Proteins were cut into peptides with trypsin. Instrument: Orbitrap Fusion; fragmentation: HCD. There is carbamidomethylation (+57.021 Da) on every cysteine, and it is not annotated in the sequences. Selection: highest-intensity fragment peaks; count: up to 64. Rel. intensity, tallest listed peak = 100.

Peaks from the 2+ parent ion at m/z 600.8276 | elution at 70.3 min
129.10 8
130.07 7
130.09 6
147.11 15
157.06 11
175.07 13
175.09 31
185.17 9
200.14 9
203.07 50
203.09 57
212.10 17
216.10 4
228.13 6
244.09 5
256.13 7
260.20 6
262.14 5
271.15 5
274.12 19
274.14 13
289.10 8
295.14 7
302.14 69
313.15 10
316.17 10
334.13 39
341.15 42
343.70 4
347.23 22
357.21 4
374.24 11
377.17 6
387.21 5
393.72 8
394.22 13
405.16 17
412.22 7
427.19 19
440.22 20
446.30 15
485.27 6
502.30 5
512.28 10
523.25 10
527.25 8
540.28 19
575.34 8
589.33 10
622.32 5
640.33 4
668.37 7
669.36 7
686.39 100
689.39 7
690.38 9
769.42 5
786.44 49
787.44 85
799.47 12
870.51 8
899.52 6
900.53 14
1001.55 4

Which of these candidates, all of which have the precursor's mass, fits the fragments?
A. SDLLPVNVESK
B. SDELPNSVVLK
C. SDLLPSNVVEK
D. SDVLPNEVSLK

D

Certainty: confident
Identified fragments:
147.11 y1
260.20 y2
347.23 y3
446.30 y4
575.34 y5
689.39 y6
786.44 y7
393.72 y7^2
899.52 y8
203.07 b2
302.14 b3
129.10 y1-18
130.09 y1-17
175.07 a2
274.14 a3
341.15 int(PNE)
440.22 int(PNEV)
527.25 int(PNEVS)
640.33 int(PNEVSL)